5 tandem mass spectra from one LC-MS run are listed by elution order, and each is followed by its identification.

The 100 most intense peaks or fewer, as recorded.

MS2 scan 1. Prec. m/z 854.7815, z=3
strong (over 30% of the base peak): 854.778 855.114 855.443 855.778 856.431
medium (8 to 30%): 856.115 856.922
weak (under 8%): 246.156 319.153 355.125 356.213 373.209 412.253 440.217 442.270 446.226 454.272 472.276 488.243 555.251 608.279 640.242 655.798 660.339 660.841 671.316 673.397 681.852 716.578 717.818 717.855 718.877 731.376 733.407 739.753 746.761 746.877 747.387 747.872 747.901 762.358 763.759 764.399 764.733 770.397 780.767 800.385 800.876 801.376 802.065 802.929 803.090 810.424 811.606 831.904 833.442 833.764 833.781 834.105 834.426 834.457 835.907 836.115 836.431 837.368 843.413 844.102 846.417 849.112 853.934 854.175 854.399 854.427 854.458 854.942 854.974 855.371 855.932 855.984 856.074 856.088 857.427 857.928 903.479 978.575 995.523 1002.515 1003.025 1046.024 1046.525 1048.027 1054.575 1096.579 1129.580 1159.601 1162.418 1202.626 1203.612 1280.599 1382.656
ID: GTITVSAQELKDNRVVTM[Oxidation]EVEAR, 0.90
Chemical formula: C106H184N32O39S
Precursor mass error: +4.2 ppm
Source protein: Copine-1 (CPNE1, Q08DB4)
Residues whose order the peaks leave open: G1-T2, I3-T4, A7-K11, N13-E21, A22-R23
Marked peaks:
* 246.156 = y2
* 373.209 = b4
* 454.272 = b5-H2O
* 472.276 = b5
* 660.339 = y11++
* 660.841 = y11++ isotope
* 717.855 = y12++
* 833.442 = parent-CH4SO+++
* 833.781 = parent-CH4SO+++ isotope
* 849.112 = parent-NH3+++
* 854.778 = parent+++
* 855.114 = parent+++ isotope
* 855.443 = parent+++ 2nd isotope
* 855.778 = parent+++ 3rd isotope
* 1002.515 = y17++
* 1003.025 = y17++ isotope
* 1046.024 = y18++
* 1046.525 = y18++ isotope
* 1202.626 = y21++

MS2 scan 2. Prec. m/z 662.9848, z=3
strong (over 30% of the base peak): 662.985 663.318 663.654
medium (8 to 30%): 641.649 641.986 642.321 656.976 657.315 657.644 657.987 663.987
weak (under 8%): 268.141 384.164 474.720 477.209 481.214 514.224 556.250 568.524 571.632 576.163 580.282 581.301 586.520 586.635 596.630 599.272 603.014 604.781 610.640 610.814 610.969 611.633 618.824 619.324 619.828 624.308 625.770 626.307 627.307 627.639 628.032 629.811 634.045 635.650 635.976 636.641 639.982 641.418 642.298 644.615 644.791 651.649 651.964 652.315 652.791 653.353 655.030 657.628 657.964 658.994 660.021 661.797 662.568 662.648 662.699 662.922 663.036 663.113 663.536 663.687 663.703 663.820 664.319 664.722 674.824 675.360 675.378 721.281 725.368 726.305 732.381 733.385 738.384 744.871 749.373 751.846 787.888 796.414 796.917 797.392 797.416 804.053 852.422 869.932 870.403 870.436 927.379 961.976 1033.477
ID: M[Oxidation]TM[Oxidation]QNLNDRLASYLER, 0.90
Chemical formula: C81H135N25O29S2
Precursor mass error: +1.3 ppm
Source protein: Keratin, type I cytoskeletal 20 (KRT20, A6QQQ9)
Residues whose order the peaks leave open: M1-T2, N7-L10, A11-R16
Marked peaks:
* 618.824 = y10++
* 619.324 = y10++ isotope
* 619.828 = y10++ 2nd isotope
* 641.649 = parent-CH4SO+++
* 641.986 = parent-CH4SO+++ isotope
* 642.321 = parent-CH4SO+++ 2nd isotope
* 656.976 = parent-H2O+++
* 657.315 = parent-H2O+++ isotope
* 657.644 = parent-H2O+++ 2nd isotope
* 662.985 = parent+++
* 663.318 = parent+++ isotope
* 663.654 = parent+++ 2nd isotope
* 675.360 = y11++
* 732.381 = y12++
* 738.384 = y6
* 787.888 = y13-NH3++
* 796.414 = y13++
* 796.917 = y13++ isotope
* 797.416 = y13++ 2nd isotope
* 869.932 = y14++
* 870.436 = y14++ isotope

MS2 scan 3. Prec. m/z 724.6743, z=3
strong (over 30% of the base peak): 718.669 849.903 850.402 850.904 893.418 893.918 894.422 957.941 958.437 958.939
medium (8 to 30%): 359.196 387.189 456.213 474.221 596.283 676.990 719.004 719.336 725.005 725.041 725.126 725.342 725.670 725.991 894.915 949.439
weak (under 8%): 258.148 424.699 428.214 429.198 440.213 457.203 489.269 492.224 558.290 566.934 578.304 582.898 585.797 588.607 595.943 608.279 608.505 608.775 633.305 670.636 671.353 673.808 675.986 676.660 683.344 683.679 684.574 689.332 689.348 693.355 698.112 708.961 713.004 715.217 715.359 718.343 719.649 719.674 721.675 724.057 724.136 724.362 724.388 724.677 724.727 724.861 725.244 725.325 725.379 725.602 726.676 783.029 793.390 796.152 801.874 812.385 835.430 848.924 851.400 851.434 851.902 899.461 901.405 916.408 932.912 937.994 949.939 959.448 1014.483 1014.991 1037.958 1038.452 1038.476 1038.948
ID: GSLESPATDVFGYTEEGEKR, 0.90
Chemical formula: C93H142N24O36
Precursor mass error: -0.4 ppm
Source protein: 26S proteasome non-ATPase regulatory subunit 12 (PSMD12, Q2KJ25)
Residues whose order the peaks leave open: G1-S2, P6-V10, F11-R20
Marked peaks:
* 258.148 = b3
* 387.189 = b4
* 456.213 = b5-H2O
* 474.221 = b5
* 608.279 = y10++
* 676.660 = y18+++
* 718.669 = parent-H2O+++
* 719.004 = parent-H2O+++ isotope
* 719.336 = parent-H2O+++ 2nd isotope
* 719.674 = parent-H2O+++ 3rd isotope
* 724.677 = parent+++
* 725.005 = parent+++ isotope
* 849.903 = y15++
* 850.402 = y15++ isotope
* 850.904 = y15++ 2nd isotope
* 851.400 = y15++ 3rd isotope
* 893.418 = y16++
* 893.918 = y16++ isotope
* 894.422 = y16++ 2nd isotope
* 949.439 = y17-NH3++
* 949.939 = y17-NH3++ isotope
* 957.941 = y17++
* 958.437 = y17++ isotope
* 958.939 = y17++ 2nd isotope
* 959.448 = y17++ 3rd isotope
* 1014.483 = y18++
* 1014.991 = y18++ isotope

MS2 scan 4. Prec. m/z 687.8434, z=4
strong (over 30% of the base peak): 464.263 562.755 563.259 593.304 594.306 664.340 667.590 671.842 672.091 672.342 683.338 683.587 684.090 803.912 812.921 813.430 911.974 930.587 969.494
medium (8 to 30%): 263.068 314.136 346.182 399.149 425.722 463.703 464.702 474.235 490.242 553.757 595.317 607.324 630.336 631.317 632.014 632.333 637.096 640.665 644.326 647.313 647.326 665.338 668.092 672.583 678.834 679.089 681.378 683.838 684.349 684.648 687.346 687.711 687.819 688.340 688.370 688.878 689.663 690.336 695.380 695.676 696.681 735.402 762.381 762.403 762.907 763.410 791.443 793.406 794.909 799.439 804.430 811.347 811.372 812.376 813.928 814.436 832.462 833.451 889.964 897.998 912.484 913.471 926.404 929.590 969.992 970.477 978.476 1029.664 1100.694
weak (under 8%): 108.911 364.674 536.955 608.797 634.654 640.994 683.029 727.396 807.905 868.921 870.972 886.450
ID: RTPFGAYGGLLKDFTPTDM[Oxidation]AEFAAR, 0.90
Chemical formula: C124H186N32O37S
Precursor mass error: +2.5 ppm
Source protein: 3-ketoacyl-CoA thiolase, mitochondrial (ACAA2, Q3T0R7)
Residues whose order the peaks leave open: R1-A6, G9-F14, P16-T17, F22-R25
Marked peaks:
* 263.068 = internal-DM[Oxidation]
* 314.136 = internal-PTD
* 425.722 = b8++
* 463.703 = y8++
* 464.263 = y4
* 553.757 = y10-H2O++
* 562.755 = y10++
* 563.259 = y10++ isotope
* 593.304 = y5
* 594.306 = y5 isotope
* 630.336 = b6
* 647.313 = y6-NH3
* 664.340 = y6
* 665.338 = y6 isotope
* 671.842 = parent-CH4SO++++
* 672.091 = parent-CH4SO++++ isotope
* 672.342 = parent-CH4SO++++ 2nd isotope
* 683.338 = parent-H2O++++
* 683.587 = parent-NH3++++
* 683.838 = parent-NH3++++ isotope
* 695.676 = b19+++
* 762.381 = b21+++
* 762.403 = b14++
* 762.907 = b14++ isotope
* 793.406 = b7
* 803.912 = b15-H2O++
* 804.430 = b15-NH3++
* 811.372 = y7
* 812.376 = y7 isotope
* 812.921 = b15++
* 813.430 = b15++ isotope
* 813.928 = b15++ 2nd isotope
* 814.436 = b15++ 3rd isotope
* 911.974 = b17++
* 912.484 = b17++ isotope
* 926.404 = y8
* 969.494 = b18++
* 969.992 = b18++ isotope
* 978.476 = y18++

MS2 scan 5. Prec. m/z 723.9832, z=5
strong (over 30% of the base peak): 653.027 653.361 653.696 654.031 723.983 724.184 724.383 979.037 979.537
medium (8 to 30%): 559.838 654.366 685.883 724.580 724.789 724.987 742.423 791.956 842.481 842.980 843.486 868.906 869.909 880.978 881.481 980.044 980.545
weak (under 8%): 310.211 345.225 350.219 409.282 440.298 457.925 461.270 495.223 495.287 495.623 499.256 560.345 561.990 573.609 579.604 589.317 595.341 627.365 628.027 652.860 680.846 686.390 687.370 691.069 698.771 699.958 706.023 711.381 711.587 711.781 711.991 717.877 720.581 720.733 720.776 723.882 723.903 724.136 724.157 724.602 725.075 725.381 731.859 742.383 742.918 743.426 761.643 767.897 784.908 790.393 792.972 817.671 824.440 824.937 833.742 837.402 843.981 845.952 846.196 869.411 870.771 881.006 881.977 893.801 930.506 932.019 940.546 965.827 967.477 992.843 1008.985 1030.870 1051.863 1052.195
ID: HVIIIM[Oxidation]TDGLHNM[Oxidation]GGDPVTVIHDIRYLLDIGR, 0.90
Chemical formula: C159H259N45O47S2
Precursor mass error: +2.6 ppm
Source protein: Complement factor B (CFB, P81187)
Residues whose order the peaks leave open: H1-I3, I5-N12, M13-D16, P17-V18, H22-D23, I24-D29, I30-R32
Marked peaks:
* 345.225 = y3
* 350.219 = b3
* 495.287 = y12+++
* 495.623 = y12+++ isotope
* 559.838 = y9++
* 560.345 = y9++ isotope
* 561.990 = y14+++
* 579.604 = b16+++
* 627.365 = y16+++
* 680.846 = b12++
* 685.883 = y11++
* 686.390 = y11++ isotope
* 720.581 = parent-NH3^5
* 720.776 = parent-NH3^5 isotope
* 723.983 = parent^5
* 724.184 = parent^5 isotope
* 724.383 = parent^5 2nd isotope
* 724.580 = parent^5 3rd isotope
* 742.423 = y12++
* 742.918 = y12++ isotope
* 743.426 = y12++ 2nd isotope
* 791.956 = y13++
* 842.481 = y14++
* 842.980 = y14++ isotope
* 843.486 = y14++ 2nd isotope
* 843.981 = y14++ 3rd isotope
* 868.906 = b16++
* 869.411 = b16++ isotope
* 869.909 = b16++ 2nd isotope
* 932.019 = y16-NH3++
* 940.546 = y16++
* 1008.985 = b19-NH3++
* 1051.863 = y28+++
* 1052.195 = y28+++ isotope

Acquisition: In terms of species, the sample is from Bos taurus. The study examines the gut microbiome of a herd of rewilded cattle foraging on forest plants, grasses and seaweeds, using metagenomics, metaproteomics and plant DNA sequencing. Faecal samples from one collection period were analysed by metaproteomics to see which forages are digested and how microbial functions look. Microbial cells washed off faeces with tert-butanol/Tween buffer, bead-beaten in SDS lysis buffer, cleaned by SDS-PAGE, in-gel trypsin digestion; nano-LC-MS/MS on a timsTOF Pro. Recorded for this sample: material: feces; setting: rewilded free-ranging herd, forest and coastal foraging; extract: microbial cell protein, in-gel tryptic digest. Digestion was done with trypsin. Data acquired on timsTOF Pro.